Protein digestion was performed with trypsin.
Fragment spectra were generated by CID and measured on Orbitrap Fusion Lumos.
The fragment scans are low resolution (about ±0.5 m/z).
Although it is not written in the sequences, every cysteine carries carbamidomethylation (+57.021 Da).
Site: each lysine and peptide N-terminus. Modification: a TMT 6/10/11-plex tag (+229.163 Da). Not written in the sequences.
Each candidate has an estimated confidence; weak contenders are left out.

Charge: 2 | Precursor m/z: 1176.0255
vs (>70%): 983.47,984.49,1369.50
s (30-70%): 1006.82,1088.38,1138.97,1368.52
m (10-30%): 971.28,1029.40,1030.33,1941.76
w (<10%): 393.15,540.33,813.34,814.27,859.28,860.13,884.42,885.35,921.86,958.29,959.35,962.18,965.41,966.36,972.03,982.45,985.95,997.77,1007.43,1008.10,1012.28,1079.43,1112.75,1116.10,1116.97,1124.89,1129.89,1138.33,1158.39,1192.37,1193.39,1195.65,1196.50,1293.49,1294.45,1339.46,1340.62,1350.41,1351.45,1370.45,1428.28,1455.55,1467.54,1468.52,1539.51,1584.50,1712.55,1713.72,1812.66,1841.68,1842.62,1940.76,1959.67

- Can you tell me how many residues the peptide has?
  20 residues.

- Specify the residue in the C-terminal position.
  Glycine, i.e. G.

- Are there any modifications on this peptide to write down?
  No reportable modification.

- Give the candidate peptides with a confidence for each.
  1) YFGTDAVPDGSDEEEVAYTG (high, 99%)

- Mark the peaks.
  1368.52 -> y13, 1467.54 -> y14, 813.34 -> b5, 884.42 -> b6, 983.47 -> b7, 1350.41 -> y13-18, 1941.76 -> y19-17, 814.27 -> b5 M+1, 885.35 -> b6 M+1

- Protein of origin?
  Uridine-cytidine kinase-like 1 (UCKL1, Q9NWZ5), residues 529 to 548.